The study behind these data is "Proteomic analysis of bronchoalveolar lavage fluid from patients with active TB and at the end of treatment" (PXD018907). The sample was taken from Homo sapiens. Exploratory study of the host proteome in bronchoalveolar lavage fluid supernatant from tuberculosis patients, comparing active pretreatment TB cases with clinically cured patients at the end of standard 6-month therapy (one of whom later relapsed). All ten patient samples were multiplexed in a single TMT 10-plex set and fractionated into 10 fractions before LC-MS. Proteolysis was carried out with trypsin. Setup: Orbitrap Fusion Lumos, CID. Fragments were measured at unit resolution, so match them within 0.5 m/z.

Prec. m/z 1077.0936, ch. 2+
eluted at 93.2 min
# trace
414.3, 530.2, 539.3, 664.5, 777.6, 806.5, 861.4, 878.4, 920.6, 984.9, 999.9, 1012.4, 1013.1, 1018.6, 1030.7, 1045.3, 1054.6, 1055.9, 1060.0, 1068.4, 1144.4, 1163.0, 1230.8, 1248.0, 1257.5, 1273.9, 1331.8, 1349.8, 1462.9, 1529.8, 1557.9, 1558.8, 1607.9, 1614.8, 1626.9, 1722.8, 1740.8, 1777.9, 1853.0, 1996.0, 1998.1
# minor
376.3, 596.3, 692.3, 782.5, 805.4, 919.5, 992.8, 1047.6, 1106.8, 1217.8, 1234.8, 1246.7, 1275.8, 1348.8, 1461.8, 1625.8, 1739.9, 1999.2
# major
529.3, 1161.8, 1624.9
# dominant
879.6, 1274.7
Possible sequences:
* [TMT6plex]-AIDYINQNLPWGYK[TMT6plex] [confident]
Modifications: a TMT 6/10/11-plex tag on the N-terminus and a TMT 6/10/11-plex tag on K14
Formula: C96[13C]8H155N21[15N]2O26
Precursor mass error: +0.2 ppm
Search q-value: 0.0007
Taxon: Homo sapiens
Termini: one end was not made by the enzyme
Order taken from the database: none
Fragment matches:
376.3 y1 +K[TMT6plex]
539.3 y2 +Y
596.3 y3 +G
782.5 y4 +W
879.6 y5 +P
992.8 y6 +L
1106.8 y7 +N
1234.8 y8 +Q
1348.8 y9 +N
1461.8 y10 +I
1624.9 y11 +Y
1739.9 y12 +D
1853.0 y13 +I
414.3 b2 +[TMT6plex]-AI
529.3 b3 +D
692.3 b4 +Y
805.4 b5 +I
919.5 b6 +N
1047.6 b7 +Q
1161.8 b8 +N
1274.7 b9 +L
1557.9 b11 +PW
1614.8 b12 +G
1777.9 b13 +Y
1217.8 y8-NH3
1331.8 y9-NH3
1607.9 y11-NH3
1722.8 y12-NH3
1030.7 b7-NH3
664.5 a4
777.6 a5
1246.7 a9
530.2 b3 isotope
806.5 b5 isotope
920.6 b6 isotope
1275.8 b9 isotope
1349.8 y9 isotope
1462.9 y10 isotope
1558.8 b11 isotope
1625.8 y11 isotope
1740.8 y12 isotope